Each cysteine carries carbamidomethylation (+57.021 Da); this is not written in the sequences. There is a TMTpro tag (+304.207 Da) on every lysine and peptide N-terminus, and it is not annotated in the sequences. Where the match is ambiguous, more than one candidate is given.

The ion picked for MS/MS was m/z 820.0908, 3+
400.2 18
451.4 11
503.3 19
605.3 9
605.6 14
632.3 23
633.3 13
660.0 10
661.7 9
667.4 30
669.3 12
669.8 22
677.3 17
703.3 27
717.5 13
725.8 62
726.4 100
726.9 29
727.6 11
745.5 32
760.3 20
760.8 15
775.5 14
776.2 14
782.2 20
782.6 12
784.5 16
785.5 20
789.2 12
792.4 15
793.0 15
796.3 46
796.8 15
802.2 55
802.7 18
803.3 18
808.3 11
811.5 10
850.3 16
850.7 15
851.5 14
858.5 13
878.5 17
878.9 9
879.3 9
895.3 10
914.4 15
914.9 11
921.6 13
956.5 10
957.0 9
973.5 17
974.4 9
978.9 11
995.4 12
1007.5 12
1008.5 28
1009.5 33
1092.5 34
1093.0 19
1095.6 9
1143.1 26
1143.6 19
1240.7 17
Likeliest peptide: NTINTM[Oxidation]VDQLSAFAEQVTR, 0.45; or NTLNTM[Oxidation]VDQLSAFAEQVTR, 0.45
Leucine and isoleucine cannot be told apart here.
Peak labels for the first candidate: 503.3 (y4) | 605.3 (a3 or b8(2+)) | 632.3 (y5) | 669.3 (b9(2+)) | 703.3 (y6) | 725.8 (b10(2+)) | 850.3 (y7) | 878.5 (b13(2+)) | 921.6 (y8) | 995.4 (b6) | 1008.5 (y9) | 1092.5 (b17(2+))

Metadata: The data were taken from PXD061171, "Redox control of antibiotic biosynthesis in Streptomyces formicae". Biological source: Streptomyces formicae. The sample: material: whole-cell biomass; medium: SFM agar; time: 5 days growth. Protein digestion was performed with trypsin. Instrument: Orbitrap Eclipse (fragmentation by CID). Low-resolution MS/MS; allow 0.5 m/z on fragment masses.